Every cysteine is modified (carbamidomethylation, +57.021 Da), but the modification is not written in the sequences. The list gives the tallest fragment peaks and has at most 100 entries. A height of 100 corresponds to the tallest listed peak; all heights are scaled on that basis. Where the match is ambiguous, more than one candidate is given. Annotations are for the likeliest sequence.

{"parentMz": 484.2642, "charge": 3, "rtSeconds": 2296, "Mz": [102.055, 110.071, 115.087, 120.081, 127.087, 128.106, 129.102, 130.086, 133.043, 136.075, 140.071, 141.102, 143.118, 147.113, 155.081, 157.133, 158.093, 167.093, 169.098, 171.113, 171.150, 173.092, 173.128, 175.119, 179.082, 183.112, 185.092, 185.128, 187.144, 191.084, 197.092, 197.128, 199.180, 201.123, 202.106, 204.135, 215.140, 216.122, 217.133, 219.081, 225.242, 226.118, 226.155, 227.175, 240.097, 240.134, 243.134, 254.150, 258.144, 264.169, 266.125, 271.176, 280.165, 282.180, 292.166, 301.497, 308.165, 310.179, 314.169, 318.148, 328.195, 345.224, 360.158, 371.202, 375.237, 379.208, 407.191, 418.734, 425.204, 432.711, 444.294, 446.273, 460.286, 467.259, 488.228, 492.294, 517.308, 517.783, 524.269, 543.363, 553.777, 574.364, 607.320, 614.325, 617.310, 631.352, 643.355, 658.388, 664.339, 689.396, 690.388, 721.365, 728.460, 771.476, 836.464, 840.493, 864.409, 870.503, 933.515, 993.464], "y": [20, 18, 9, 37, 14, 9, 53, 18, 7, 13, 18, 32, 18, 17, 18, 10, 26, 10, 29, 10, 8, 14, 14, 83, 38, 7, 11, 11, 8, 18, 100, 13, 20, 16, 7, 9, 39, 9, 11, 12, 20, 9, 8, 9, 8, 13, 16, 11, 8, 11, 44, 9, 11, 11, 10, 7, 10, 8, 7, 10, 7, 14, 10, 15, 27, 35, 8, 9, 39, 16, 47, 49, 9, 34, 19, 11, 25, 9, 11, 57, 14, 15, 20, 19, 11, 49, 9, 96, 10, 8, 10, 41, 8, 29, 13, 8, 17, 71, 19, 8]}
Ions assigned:
175.12 → y1 +R
446.27 → y4 +SAL
574.36 → y5 +K
689.40 → y6 +D
836.46 → y7 +F
418.73 → y7++
933.52 → y8 +P
467.26 → y8++
517.78 → y9++ +T
219.08 → b2 +M(ox)A
318.15 → b3 +V
158.09 → y1-NH3
271.18 → y2-NH3
155.08 → b2-CH4SO
254.15 → b3-CH4SO
191.08 → a2
120.08 → imm. F
Putative IDs: {"M(ox)AVVTPFDKSALR": 0.99}
Modifications: oxidation on M1 | Chemical formula: C64H107N17O19S | Error: +4.0 ppm | Explained intensity: 19% | Backbone bonds with an ion: 9 of 12 | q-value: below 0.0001 | Stretches of unproven order: M1-A2, S10-L12

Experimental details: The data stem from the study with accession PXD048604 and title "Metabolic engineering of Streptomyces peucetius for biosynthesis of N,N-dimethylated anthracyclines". The sample comes from Streptomyces peucetius subsp. caesius. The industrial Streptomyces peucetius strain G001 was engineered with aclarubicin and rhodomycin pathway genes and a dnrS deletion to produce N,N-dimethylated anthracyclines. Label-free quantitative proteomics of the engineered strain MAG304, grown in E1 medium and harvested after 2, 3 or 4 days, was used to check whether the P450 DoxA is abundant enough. Digest: trypsin. Spectra were acquired by HCD fragmentation; the instrument was Q Exactive HF.